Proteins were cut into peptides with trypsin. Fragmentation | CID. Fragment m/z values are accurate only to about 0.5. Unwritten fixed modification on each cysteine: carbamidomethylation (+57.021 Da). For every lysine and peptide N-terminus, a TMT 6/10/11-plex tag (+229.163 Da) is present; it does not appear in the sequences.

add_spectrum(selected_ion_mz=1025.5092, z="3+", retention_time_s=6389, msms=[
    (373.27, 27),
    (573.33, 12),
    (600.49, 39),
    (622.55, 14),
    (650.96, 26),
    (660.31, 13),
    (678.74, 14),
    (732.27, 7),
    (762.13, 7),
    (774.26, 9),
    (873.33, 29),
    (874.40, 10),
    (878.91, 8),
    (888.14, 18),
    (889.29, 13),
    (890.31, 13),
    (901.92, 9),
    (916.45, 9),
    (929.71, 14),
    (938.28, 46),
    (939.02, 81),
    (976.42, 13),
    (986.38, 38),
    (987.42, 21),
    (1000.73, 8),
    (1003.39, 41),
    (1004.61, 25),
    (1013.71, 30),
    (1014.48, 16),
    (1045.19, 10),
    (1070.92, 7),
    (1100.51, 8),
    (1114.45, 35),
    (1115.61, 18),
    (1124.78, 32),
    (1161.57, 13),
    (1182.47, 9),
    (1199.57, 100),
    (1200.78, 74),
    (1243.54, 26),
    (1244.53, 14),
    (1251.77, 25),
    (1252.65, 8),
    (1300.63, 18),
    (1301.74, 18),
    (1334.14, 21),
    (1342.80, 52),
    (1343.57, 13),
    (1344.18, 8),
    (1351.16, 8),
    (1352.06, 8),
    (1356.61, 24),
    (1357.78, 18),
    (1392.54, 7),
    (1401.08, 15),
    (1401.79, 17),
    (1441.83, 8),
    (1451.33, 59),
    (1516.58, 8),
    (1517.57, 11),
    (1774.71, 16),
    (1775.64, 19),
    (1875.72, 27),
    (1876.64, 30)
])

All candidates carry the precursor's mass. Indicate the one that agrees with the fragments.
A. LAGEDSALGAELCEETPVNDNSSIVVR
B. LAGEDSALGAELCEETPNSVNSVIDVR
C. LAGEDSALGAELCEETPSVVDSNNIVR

LAGEDSALGAELCEETPVNDNSSIVVR, option A. Matches among the b and y ions: 20 for A, 15 for B and 14 for C.

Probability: 99%
Annotation: 373.27 = y(3) | 573.33 = y(5) | 600.49 = y(11)(2+) | 650.96 = y(12)(2+) | 660.31 = y(6) | 678.74 = b(12)(2+) | 774.26 = y(7) | 873.33 = b(7) | 874.40 = b(7) 13C | 878.91 = b(15)-H2O(2+) | 888.14 = b(15)(2+) | 916.45 = y(16)(2+) | 938.28 = b(16)(2+) | 986.38 = b(8) | 987.42 = b(8) 13C | 1003.39 = y(9) | 1045.19 = y(19)(2+) | 1114.45 = b(10) | 1115.61 = b(10) 13C | 1182.47 = y(11)-NH3 | 1199.57 = y(11) | 1243.54 = b(11) | 1244.53 = b(11) 13C | 1251.77 = b(22)(2+) | 1300.63 = y(12) | 1301.74 = y(12) 13C | 1342.80 = b(24)-H2O(2+) | 1352.06 = b(24)(2+) | 1356.61 = b(12) | 1357.78 = b(12) 13C | 1401.08 = b(25)(2+) | 1441.83 = b(26)-H2O(2+) | 1516.58 = b(13) | 1774.71 = b(15) | 1775.64 = b(15) 13C | 1875.72 = b(16) | 1876.64 = b(16) 13C